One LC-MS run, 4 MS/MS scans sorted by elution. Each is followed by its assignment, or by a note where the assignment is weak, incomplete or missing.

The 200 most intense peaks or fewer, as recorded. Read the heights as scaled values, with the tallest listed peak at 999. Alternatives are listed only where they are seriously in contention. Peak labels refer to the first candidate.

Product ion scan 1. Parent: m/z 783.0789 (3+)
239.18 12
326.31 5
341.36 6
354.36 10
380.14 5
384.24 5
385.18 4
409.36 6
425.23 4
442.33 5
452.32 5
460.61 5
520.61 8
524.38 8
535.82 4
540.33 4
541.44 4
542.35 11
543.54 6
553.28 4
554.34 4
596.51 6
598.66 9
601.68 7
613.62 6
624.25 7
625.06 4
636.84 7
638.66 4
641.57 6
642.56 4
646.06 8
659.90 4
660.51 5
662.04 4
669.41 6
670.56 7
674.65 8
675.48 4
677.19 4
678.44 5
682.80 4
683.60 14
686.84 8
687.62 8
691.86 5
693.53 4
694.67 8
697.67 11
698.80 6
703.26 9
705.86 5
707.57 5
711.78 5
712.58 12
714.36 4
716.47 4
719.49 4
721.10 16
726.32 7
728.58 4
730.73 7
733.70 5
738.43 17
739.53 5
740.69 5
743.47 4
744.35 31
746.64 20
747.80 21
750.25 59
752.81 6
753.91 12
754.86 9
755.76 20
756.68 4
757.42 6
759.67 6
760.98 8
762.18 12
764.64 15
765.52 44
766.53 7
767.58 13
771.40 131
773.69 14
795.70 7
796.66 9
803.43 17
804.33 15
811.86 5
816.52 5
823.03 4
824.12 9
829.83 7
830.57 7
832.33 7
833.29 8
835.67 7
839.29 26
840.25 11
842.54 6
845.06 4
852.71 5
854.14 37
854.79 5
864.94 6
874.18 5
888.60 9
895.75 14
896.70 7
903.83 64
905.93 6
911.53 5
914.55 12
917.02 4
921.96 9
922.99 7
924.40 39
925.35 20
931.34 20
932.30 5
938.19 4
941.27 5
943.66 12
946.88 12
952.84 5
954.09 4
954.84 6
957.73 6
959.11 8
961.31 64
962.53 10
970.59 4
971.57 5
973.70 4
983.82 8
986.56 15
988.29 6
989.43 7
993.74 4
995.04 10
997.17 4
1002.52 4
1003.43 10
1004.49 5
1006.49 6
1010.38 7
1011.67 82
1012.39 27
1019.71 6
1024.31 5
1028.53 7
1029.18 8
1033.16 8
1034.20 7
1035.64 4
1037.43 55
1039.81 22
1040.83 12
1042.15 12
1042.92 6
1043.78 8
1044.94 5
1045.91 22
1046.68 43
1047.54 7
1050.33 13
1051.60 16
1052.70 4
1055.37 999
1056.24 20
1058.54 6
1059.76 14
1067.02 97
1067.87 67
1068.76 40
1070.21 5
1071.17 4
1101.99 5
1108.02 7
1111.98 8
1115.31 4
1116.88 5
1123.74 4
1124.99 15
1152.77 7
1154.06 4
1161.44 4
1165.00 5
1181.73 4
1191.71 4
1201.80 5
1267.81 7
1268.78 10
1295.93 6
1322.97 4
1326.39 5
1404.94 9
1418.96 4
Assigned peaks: 1039.81 = y8 | 854.14 = y14^2 | 903.83 = y15^2 +V | 961.31 = y16^2 +D | 1011.67 = y17^2 +T | 1055.37 = y18^2 +S | 839.29 = b8-17 | 840.25 = b8-17 isotope | 1040.83 = y8 isotope
Peptide candidates: {"(+26.02)-VLSTDVTNSHDINELYLFLK": "80%", "something else": "20%"}
Precursor neutral mass: 2346.215 Da

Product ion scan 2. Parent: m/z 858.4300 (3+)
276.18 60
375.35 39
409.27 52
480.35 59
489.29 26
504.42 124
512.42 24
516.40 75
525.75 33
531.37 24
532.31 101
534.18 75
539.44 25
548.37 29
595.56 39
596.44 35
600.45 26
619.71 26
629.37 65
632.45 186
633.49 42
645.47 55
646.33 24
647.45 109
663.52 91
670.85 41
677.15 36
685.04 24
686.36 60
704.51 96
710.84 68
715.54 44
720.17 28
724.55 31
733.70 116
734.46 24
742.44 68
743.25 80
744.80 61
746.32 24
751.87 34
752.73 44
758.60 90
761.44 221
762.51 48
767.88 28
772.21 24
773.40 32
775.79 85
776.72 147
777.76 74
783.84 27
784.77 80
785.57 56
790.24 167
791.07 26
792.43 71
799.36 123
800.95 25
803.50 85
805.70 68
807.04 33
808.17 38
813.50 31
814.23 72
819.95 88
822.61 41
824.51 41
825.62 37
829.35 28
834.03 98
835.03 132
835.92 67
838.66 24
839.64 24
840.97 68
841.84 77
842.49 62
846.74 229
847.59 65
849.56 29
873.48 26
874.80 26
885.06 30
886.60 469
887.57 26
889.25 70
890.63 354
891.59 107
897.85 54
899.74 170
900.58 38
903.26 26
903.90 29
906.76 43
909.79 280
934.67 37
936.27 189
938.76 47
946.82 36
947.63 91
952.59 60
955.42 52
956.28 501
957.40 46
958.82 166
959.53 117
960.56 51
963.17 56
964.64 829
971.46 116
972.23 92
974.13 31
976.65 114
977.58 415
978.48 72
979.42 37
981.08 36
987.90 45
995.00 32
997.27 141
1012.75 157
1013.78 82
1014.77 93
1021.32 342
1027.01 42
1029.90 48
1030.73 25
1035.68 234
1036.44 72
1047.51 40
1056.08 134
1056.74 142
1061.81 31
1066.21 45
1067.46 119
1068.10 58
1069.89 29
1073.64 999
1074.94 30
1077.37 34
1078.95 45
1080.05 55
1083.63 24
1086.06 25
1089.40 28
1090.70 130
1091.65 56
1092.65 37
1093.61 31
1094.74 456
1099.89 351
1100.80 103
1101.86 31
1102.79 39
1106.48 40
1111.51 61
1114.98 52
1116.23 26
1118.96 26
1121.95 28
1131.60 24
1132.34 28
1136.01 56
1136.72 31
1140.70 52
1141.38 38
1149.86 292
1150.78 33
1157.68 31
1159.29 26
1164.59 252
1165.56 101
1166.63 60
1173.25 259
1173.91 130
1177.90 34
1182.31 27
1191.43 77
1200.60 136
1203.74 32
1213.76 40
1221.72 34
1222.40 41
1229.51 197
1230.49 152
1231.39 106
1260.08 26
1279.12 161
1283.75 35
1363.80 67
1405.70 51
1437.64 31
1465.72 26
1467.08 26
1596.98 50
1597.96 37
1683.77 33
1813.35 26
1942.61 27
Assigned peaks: 276.18 = y2 +TR | 375.35 = y3 +V | 504.42 = y4 +E | 632.45 = y5 +Q | 761.44 = y6 +E | 890.63 = y7 +Q(+0.98) | 977.58 = y8 +S | 1090.70 = y9 +L | 784.77 = y13^2 | 835.03 = y14^2 +T | 899.74 = y15^2 +E | 956.28 = y16^2 +L | 1012.75 = y17^2 +I | 1056.08 = y18^2 +S | 704.51 = y18^3 | 1099.89 = y19^2 +S | 1173.25 = y20^2 +F | 663.52 = b6 | 1596.98 = b14 | 799.36 = b14^2 | 971.46 = b17^2 +SQ(+0.98)E | 1035.68 = b18^2 +Q | 1149.86 = b20^2 +EV | 959.53 = y8-18 | 1073.64 = y9-17 | 532.31 = b5-18 | 758.60 = b7-18 | 790.24 = b14-18^2 | 733.70 = b13-18^2 or y19^3 | 633.49 = y5 isotope | 762.51 = y6 isotope | 891.59 = y7 isotope | 978.48 = y8 isotope | 1091.65 = y9 isotope | 1597.96 = b14 isotope
Peptide candidates: {"IDFSSILETFKDSLSQ(+0.98)EQEVTR": "98%"}
Chemical formula: C112H177N27O42; Mass error: +5.3 ppm; Explained intensity: 36%; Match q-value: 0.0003; Protein: Bacterial non-heme ferritin (ftnA, Q99SZ3); Protein's organism: Staphylococcus aureus; Precursor neutral mass: 2572.268 Da; Residues whose order the peaks leave open: I1-D2, F10-S13, T21-R22

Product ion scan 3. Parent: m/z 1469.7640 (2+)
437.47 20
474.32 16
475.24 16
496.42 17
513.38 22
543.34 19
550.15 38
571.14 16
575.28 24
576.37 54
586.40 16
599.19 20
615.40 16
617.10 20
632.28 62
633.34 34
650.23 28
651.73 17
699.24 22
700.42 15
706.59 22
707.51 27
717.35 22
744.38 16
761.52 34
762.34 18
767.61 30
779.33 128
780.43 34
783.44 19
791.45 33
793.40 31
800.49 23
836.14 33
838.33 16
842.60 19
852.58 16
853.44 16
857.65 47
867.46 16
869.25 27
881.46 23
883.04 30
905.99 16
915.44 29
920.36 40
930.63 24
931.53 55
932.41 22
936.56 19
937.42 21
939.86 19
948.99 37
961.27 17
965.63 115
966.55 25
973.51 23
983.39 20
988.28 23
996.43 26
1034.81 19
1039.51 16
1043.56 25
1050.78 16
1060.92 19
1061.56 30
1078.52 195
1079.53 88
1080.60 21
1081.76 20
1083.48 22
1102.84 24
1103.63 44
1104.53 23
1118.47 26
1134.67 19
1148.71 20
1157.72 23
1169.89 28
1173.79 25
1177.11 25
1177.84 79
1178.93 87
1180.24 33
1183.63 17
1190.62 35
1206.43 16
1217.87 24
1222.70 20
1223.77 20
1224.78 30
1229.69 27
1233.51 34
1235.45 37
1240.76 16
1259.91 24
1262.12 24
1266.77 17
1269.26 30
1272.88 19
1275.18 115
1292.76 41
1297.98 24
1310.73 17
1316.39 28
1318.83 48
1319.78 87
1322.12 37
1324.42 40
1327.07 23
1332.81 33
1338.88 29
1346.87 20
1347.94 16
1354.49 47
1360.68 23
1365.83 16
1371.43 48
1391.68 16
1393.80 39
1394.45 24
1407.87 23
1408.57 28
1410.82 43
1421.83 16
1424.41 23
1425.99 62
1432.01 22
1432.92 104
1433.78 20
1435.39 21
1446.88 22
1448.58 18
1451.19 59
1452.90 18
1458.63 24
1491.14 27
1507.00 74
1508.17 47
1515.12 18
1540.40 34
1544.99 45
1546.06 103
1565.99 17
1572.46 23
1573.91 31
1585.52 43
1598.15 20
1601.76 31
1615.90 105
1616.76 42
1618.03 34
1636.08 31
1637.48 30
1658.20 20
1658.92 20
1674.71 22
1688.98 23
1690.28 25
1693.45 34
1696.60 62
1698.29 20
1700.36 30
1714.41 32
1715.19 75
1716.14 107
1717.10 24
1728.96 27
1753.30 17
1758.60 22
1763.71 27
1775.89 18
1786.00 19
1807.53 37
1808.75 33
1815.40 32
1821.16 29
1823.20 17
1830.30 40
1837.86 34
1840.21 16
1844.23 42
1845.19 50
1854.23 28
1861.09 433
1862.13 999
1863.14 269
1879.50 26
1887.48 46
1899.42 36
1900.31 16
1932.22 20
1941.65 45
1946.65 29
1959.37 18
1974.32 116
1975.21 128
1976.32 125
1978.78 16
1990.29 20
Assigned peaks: 706.59 = y6 | 1177.84 = y10 | 1292.76 = y11 +D | 1507.00 = y13 +TL | 1636.08 = y14 +E | 1861.09 = y16 +PQ | 1974.32 = y17 +L | 1275.18 = y22^2 | 779.33 = b7 | 965.63 = b8 +W | 1078.52 = b9 +L | 1432.92 = b12 +PQE | 1618.03 = y14-18 | 761.52 = b7-18 | 1157.72 = b10-18 | 762.34 = b7-18 isotope | 780.43 = b7 isotope | 966.55 = b8 isotope | 1079.53 = b9 isotope | 1433.78 = b12 isotope | 1508.17 = y13 isotope | 1975.21 = y17 isotope
Peptide candidates: {"(+57.02)-AFDTTGEWLPQETLDTIKEYLIAVK": "70%", "something else": "30%"}
Precursor neutral mass: 2937.513 Da

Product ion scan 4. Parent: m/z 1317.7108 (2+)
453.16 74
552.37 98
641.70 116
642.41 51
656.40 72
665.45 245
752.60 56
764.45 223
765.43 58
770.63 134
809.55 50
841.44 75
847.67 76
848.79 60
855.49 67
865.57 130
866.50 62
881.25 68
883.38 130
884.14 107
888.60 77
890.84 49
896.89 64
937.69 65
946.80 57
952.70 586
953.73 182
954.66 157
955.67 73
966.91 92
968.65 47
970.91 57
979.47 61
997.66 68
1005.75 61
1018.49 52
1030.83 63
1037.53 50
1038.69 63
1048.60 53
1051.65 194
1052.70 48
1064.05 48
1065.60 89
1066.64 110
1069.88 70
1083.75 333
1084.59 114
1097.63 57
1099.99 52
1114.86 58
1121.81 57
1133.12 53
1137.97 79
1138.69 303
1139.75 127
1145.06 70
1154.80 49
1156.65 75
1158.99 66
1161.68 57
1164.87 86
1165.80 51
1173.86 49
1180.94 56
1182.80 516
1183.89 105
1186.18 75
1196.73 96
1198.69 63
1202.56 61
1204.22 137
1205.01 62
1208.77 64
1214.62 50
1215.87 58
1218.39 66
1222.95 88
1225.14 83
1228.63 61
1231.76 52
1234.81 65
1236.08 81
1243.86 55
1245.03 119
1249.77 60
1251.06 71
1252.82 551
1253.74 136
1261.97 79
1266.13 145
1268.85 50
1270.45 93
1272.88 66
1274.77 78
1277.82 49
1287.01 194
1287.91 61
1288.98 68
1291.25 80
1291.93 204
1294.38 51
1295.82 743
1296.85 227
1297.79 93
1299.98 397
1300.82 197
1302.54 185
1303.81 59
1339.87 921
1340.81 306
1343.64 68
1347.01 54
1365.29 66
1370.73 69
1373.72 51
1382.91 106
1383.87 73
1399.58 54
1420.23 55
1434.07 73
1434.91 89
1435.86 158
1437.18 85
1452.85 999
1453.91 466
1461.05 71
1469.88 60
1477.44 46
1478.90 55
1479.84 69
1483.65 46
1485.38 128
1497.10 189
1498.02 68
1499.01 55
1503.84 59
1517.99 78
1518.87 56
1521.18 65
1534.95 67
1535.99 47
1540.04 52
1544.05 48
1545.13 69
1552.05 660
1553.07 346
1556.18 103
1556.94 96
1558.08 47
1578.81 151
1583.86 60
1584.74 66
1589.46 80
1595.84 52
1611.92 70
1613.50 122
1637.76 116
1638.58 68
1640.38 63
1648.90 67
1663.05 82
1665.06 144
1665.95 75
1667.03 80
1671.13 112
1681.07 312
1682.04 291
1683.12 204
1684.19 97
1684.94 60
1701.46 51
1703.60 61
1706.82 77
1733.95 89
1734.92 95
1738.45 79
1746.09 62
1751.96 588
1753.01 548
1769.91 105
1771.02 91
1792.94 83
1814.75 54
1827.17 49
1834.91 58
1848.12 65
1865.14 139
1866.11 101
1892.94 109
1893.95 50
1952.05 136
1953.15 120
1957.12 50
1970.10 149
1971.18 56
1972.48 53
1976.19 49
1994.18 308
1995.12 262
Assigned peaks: 552.37 = y4 | 665.45 = y5 +I | 764.45 = y6 +V | 952.70 = y8 +ST | 1051.65 = y9 +V | 1138.69 = y10 +S | 1252.82 = y11 +N | 1339.87 = y12 +S | 1452.85 = y13 +L | 1552.05 = y14 +V | 1681.07 = y15 +E | 1751.96 = y16 +A | 1865.14 = y17 +I | 1994.18 = y18 +E | 641.70 = b5 | 770.63 = b6 +E | 1083.75 = b9 +IAE | 1182.80 = b10 +V | 1295.82 = b11 +L | 1382.91 = b12 +S | 1497.10 = b13 +N | 1583.86 = b14 +S | 1769.91 = b16 +VS | 1970.10 = b18 +TV | 1234.81 = y11-18 | 1434.91 = y13-18 | 1435.86 = y13-17 | 1534.95 = y14-17 | 1663.05 = y15-18 | 1848.12 = y17-17 | 1976.19 = y18-18 | 752.60 = b6-18 | 937.69 = b8-17 | 1065.60 = b9-18 | 1066.64 = b9-17 | 1164.87 = b10-18 | 1277.82 = b11-18 | 1478.90 = b13-18 | 1479.84 = b13-17 | 1665.06 = b15-18 | 1952.05 = b18-18 | 1154.80 = a10 | 865.57 = y7 or b7-18 | 765.43 = y6 isotope | 953.73 = y8 isotope | 1052.70 = y9 isotope | 1084.59 = b9 isotope | 1139.75 = y10 isotope | 1183.89 = b10 isotope | 1253.74 = y11 isotope | 1296.85 = b11 isotope | 1340.81 = y12 isotope | 1383.87 = b12 isotope | 1453.91 = y13 isotope | 1498.02 = b13 isotope | 1535.99 = y14-17 isotope | 1553.07 = y14 isotope | 1584.74 = b14 isotope | 1682.04 = y15 isotope | 1753.01 = y16 isotope | 1771.02 = b16 isotope | 1866.11 = y17 isotope | 1971.18 = b18 isotope | 1995.12 = y18 isotope
Peptide candidates: {"K(+57.02)QLVDEIAEVLSNSVSTVIVDYR": "30%", "(+57.02)-KQLVDEIAEVLSNSVSTVIVDYR": "20%", "KQLVD(+57.02)EIAEVLSNSVSTVIVDYR": "10%", "something else": "40%"}
Precursor neutral mass: 2633.407 Da

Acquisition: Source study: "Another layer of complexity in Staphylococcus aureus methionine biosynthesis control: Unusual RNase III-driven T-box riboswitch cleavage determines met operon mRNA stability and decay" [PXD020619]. The sample under study is from Staphylococcus aureus subsp. aureus str. Newman. Experimental condition: strain: Newman; material: cells; medium: chemically defined medium without methionine; treatment: methionine addition after methionine deprivation; dose: 10 mM methionine; time: 240 min after methionine addition; method: Orbitrap Elite, label-free. Protease used: trypsin. Ions fragmented via CID. Fragment m/z values are accurate only to about 0.5.